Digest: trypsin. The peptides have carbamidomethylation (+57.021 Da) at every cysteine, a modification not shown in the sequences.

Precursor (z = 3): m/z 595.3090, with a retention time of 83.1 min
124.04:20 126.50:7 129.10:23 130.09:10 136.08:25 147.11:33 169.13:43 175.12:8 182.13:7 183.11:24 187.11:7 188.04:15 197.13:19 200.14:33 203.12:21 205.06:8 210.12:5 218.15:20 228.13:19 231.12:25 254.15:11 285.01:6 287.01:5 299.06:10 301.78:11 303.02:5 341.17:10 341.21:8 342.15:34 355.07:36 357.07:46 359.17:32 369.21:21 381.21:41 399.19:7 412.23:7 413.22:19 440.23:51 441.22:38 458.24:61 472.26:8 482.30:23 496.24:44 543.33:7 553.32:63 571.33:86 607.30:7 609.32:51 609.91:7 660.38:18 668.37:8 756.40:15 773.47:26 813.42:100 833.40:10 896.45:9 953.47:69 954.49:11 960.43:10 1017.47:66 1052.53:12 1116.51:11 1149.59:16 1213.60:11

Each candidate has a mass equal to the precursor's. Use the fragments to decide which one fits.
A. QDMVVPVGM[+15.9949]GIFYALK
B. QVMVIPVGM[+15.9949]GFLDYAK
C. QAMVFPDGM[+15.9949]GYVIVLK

Answer: B

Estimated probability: 99%
Annotation: 129.10 -> y1-H2O | 130.09 -> y1-NH3 | 136.08 -> imm. Y | 147.11 -> y1 | 169.13 -> int PV-CO | 197.13 -> int PV | 200.14 -> a2 | 203.12 -> int VM-CO | 205.06 -> int GM[+15.9949] | 210.12 -> b2-H2O | 218.15 -> y2 | 228.13 -> b2 | 231.12 -> int VM | 254.15 -> int PVG | 341.17 -> b3-H2O | 342.15 -> b3-NH3 | 359.17 -> b3 | 381.21 -> y3 | 440.23 -> b4-H2O | 441.22 -> b4-NH3 | 458.24 -> b4 | 496.24 -> y4 | 543.33 -> a5 | 553.32 -> b5-H2O | 571.33 -> b5 | 607.30 -> y11^2+ | 609.32 -> y5 | 756.40 -> y6 | 813.42 -> y7 | 953.47 -> y9-CH4SO | 954.49 -> b9-NH3 | 1017.47 -> y9 | 1149.59 -> y11-CH4SO | 1213.60 -> y11